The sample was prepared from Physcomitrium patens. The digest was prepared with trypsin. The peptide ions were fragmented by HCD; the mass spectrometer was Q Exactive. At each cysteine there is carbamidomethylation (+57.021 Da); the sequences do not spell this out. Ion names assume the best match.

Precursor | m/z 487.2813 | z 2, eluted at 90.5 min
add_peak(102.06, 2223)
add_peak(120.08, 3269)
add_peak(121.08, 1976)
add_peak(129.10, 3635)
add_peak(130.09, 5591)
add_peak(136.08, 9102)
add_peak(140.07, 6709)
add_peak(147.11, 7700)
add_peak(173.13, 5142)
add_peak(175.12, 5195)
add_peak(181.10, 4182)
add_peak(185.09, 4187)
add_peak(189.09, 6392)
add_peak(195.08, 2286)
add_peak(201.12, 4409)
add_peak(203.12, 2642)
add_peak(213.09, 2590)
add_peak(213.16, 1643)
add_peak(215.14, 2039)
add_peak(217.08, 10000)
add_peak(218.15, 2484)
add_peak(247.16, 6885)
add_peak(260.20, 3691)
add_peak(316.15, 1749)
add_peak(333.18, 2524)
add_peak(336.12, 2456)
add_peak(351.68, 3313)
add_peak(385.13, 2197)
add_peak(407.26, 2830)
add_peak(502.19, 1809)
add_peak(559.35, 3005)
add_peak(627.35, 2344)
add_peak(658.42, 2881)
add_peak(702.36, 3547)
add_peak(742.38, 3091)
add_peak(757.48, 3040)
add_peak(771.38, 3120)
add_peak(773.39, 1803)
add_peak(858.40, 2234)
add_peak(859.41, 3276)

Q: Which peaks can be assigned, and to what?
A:
102.06 → immonium E
129.10 → y1-H2O+
130.09 → y1-NH3+
147.11 → y1+
189.09 → a2+
201.12 → y2-NH3+
217.08 → b2+
218.15 → y2+
316.15 → b3+
333.18 → y3+
559.35 → y5+
658.42 → y6+
757.48 → y7+

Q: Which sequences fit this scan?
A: SEVVIIDAK (firm, 99%)

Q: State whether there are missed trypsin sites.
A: It has none.

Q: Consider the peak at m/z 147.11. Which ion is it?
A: Peak m/z 147.11 -> y1+: the last residue (K), charge 1+.

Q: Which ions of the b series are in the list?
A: b2 and b3.

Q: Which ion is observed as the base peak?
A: At m/z 217.08: b2+, corresponding to the first 2 residues (SE), charge 1+.